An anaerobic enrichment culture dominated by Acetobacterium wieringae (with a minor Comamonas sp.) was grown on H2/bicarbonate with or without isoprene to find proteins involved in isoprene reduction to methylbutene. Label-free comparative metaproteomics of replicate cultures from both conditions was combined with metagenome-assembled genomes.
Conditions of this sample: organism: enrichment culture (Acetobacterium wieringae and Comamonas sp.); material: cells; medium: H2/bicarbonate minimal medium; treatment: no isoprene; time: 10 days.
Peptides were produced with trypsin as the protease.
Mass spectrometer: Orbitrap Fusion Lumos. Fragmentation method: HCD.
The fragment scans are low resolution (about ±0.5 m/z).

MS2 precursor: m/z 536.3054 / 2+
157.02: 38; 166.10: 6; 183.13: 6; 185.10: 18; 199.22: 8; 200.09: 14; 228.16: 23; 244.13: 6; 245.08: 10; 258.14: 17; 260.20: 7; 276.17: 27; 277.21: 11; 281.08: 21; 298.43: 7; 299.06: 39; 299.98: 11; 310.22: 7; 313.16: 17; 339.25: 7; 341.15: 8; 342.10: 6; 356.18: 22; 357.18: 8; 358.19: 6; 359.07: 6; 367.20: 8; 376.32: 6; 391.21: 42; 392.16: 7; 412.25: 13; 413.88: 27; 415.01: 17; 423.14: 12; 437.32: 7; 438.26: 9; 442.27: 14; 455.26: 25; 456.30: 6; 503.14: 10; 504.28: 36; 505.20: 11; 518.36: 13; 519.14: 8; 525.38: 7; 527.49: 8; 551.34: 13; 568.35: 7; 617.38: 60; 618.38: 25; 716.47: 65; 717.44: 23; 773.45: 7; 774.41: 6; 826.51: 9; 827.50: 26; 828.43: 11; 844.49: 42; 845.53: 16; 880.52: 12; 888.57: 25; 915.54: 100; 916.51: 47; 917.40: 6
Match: [+43.0058]-IAQVLIDEK
Assignment confidence: 0.45
Could also be: other - 0.55
Assigned peaks: 157.02 b1, 200.09 a2, 228.16 b2, 258.14 y2-H2O, 276.17 y2, 339.25 b3-NH3, 356.18 b3, 357.18 b3 isotope, 391.21 y3, 392.16 y3 isotope, 437.32 b4-H2O, 438.26 b4-NH3, 455.26 b4, 456.30 b4 isotope, 504.28 y4, 505.20 y4 isotope, 527.49 parent-H2O++, 551.34 b5-NH3, 568.35 b5, 617.38 y5, 618.38 y5 isotope, 716.47 y6, 717.44 y6 isotope, 826.51 y7-H2O, 827.50 y7-NH3, 828.43 y7-NH3 isotope, 844.49 y7, 845.53 y7 isotope, 915.54 y8, 916.51 y8 isotope